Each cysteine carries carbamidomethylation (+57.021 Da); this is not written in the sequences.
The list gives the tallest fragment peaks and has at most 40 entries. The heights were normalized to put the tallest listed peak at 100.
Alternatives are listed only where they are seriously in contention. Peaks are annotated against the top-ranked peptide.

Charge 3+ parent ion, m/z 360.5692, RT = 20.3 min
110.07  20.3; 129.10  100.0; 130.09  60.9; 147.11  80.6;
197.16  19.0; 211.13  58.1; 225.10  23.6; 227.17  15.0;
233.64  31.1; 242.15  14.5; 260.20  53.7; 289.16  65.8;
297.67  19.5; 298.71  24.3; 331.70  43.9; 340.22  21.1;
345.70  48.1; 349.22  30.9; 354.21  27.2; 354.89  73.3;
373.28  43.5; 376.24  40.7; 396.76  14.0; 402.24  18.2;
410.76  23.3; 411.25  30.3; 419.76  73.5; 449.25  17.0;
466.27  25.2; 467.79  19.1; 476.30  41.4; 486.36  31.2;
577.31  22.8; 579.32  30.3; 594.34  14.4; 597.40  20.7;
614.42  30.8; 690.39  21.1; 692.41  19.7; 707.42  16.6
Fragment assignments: 147.11 y1 +K, 260.20 y2 +L, 373.28 y3 +L, 486.36 y4 +I, 614.42 y5 +Q, 376.24 y6^2 +H, 419.76 y7^2 +S, 476.30 y8^2 +I, 466.27 b4, 233.64 b4^2, 594.34 b5 +Q, 297.67 b5^2, 707.42 b6 +I, 354.21 b6^2, 410.76 b7^2 +L, 129.10 y1-H2O, 130.09 y1-NH3, 597.40 y5-NH3, 411.25 y7-NH3^2, 467.79 y8-NH3^2, 449.25 b4-NH3, 577.31 b5-NH3, 289.16 b5-NH3^2, 690.39 b6-NH3, 345.70 b6-NH3^2, 402.24 b7-NH3^2, 354.89 prec-NH3^3, 225.10 int(SH), 227.17 int(IL), 110.07 imm H
Possible identities:
#1 KISHQILLK: 99%
Modifications: none
Calculated mass: 1078.6863 Da
Error: -0.5 ppm
Bonds covered: 8 of 8
Neutral mass: 1078.686 Da
Stretches of unproven order: none

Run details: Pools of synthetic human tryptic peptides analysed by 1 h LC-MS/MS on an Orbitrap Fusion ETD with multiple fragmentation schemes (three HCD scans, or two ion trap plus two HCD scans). Recorded for this sample: run type: standard. Peptides were fragmented with HCD. The peptides are synthetic standards.